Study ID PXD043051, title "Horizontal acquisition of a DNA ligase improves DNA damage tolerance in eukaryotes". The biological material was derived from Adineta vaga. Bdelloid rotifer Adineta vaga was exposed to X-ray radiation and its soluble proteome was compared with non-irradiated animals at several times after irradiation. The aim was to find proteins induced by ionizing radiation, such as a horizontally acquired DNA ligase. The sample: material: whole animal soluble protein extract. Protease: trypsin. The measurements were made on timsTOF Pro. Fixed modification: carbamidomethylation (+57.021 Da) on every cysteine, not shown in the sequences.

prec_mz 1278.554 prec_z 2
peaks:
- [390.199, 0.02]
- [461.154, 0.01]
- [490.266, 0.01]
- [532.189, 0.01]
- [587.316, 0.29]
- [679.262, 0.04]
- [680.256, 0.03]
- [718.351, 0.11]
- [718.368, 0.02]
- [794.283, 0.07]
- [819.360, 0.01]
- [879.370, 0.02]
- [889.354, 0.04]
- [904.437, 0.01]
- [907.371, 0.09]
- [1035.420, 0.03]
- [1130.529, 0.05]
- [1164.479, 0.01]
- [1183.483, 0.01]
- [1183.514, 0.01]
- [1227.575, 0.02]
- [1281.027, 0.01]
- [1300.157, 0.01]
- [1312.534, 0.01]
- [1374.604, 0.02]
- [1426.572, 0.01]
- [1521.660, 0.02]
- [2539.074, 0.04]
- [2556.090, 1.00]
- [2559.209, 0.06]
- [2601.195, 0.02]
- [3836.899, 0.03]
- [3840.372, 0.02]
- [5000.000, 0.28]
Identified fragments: 490.266 = y4, 587.316 = y5 +P, 718.351 = y6 +M, 904.437 = y7 +W, 1130.529 = y9 +PE, 1374.604 = y11 +ED, 1521.660 = y12 +F, 461.154 = b4, 679.262 = b6 +FA, 794.283 = b7 +D, 907.371 = b8 +I, 1035.420 = b9 +Q, 1426.572 = b12 +FED, 889.354 = b8-H2O, 1164.479 = b10-H2O, 879.370 = a8, 2556.090 = p
Putative peptide: SEDEFADIQFEDPEWMPVSER (confidence 98%)
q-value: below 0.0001